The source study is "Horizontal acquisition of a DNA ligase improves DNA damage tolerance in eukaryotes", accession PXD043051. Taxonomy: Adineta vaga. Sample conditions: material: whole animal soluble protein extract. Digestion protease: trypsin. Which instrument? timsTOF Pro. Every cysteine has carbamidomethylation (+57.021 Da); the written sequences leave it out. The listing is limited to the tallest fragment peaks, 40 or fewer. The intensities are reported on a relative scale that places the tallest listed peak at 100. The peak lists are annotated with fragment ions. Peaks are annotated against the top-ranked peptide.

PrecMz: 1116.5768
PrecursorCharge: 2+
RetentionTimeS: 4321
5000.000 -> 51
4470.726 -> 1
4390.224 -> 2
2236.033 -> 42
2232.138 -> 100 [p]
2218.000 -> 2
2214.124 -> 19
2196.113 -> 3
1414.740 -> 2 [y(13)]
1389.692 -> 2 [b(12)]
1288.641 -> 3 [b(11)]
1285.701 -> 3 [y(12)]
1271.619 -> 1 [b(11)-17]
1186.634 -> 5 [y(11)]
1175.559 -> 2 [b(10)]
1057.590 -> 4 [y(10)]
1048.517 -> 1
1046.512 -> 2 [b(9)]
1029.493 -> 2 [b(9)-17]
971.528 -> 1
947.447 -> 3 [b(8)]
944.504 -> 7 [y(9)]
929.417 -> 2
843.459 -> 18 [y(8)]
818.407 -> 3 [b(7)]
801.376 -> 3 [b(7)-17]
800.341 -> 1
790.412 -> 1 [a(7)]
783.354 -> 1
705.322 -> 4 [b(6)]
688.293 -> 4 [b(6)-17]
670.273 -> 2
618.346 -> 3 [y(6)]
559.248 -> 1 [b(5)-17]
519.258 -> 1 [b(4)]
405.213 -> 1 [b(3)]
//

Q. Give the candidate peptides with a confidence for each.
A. QYLNGELEVELTPQGTLAEK
Probability: 0.99
Also possible: none in contention

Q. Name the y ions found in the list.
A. y6, y8, y9, y10, y11, y12 and y13.